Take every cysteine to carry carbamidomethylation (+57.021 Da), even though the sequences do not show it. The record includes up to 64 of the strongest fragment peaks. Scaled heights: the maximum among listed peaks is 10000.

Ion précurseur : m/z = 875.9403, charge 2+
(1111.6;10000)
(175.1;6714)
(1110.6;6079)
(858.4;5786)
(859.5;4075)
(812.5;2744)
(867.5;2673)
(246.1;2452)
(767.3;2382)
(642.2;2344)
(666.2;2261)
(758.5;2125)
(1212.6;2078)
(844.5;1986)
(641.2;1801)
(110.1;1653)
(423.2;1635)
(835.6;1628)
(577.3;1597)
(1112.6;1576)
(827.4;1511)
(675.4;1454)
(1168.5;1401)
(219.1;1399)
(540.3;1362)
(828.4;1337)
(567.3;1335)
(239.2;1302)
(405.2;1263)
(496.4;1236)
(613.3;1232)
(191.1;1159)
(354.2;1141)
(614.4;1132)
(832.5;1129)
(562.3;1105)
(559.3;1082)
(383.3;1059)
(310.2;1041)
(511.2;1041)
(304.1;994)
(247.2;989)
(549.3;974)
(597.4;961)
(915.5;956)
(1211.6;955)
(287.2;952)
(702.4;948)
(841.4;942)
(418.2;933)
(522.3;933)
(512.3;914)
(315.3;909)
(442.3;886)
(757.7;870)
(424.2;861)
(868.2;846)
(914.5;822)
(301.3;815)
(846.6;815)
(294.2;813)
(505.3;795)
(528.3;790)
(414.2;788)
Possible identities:
1) M[Oxidation]APSHTPVSPAYLAHR	very strong, 99%
Modifications: oxidation on M1; Molecular formula: C77H119N23O22S; Calculated monoisotopic mass: 1749.8621 Da; Precursor mass error: +2.3 ppm; Explained intensity: 26%; Backbone bonds with an ion: 8 of 15; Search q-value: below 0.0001; From protein: YomR (SPN3US_0168, G5DER1); Position in protein: 1248-1263; Precursor neutral mass: 1749.866 Da
Ions assigned:
* 175.1 = y1+
* 383.3 = y3+
* 496.4 = y4+
* 827.4 = y7+
* 914.5 = y8+
* 1110.6 = y10+
* 1211.6 = y11+
* 219.1 = b2+
* 540.3 = b5+
* 641.2 = b6+
* 294.2 = y2-H2O+
* 522.3 = b5-H2O+
* 191.1 = a2+
* 613.3 = a6+
* 110.1 = imm(H)

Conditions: Sample species: Salmonella phage SPN3US. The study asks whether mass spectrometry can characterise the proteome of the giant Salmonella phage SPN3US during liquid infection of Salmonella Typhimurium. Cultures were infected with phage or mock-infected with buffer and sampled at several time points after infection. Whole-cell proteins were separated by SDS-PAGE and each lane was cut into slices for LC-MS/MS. Sample conditions: material: cells; medium: M9CA medium with glucose. The digest was prepared with trypsin. These spectra were measured on Orbitrap Fusion Lumos. MS2 resolution: low (0.5 m/z tolerance).